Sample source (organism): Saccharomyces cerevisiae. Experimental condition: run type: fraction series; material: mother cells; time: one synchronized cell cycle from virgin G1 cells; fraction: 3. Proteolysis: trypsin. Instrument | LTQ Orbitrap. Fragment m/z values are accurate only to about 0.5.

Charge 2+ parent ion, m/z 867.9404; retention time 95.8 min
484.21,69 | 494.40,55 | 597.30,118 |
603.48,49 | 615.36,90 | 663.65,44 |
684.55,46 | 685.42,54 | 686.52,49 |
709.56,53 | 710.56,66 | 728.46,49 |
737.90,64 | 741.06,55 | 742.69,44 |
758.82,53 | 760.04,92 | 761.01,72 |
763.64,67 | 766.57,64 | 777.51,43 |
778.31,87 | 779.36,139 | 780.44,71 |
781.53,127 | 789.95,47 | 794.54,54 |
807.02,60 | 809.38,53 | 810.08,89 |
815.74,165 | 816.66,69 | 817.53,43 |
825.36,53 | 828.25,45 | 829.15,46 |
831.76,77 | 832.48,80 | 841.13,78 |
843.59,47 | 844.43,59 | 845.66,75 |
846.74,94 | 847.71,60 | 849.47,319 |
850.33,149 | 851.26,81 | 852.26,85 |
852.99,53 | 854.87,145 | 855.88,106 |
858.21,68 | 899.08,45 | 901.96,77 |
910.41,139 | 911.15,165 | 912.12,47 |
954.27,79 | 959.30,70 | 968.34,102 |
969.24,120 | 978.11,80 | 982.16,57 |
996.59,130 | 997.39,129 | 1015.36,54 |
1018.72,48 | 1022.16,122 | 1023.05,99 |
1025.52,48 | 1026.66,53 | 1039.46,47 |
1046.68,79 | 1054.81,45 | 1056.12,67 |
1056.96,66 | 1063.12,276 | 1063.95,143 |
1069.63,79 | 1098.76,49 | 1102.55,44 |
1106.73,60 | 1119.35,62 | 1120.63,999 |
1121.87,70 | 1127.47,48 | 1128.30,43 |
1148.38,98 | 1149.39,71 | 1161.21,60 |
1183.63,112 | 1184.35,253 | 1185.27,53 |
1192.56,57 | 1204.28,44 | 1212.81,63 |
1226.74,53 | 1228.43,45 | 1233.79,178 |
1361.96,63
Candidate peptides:
1) EMIQLPLEASETFAR, 0.99
Modifications: none | Formula: C76H123N19O25S | Precursor mass error: +0.2 ppm | Bond coverage: 6 of 14 | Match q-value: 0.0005 | Protein match: ATPase family gene 2 protein (AFG2, P32794) | Protein positions: 530-544 | Protein's organism: Saccharomyces cerevisiae | Observed mass: 1733.866 Da | Residues the ladder does not order: E1-Q4, P6-L7, S10-E11, T12-R15
Matched peaks: 484.21 [b4-18], 494.40 [y4], 597.30 [b5-18], 615.36 [b5], 781.53 [y7], 910.41 [y8], 1025.52 [b9], 1120.63 [y10], 1233.79 [y11]